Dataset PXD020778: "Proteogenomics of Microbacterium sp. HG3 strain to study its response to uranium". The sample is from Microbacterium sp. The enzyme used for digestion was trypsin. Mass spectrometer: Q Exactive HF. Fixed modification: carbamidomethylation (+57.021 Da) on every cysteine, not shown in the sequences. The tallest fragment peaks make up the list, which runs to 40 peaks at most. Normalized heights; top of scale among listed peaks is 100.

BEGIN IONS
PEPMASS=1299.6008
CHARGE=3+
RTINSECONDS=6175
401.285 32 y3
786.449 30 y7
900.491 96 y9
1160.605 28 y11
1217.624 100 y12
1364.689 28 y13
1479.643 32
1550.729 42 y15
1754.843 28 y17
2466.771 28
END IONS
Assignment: GLTNYCLTTQPEPSFAGAAYGFADM(ox)GPYGGGQAELLR
How sure: 0.60
Measured neutral mass: 3895.781 Da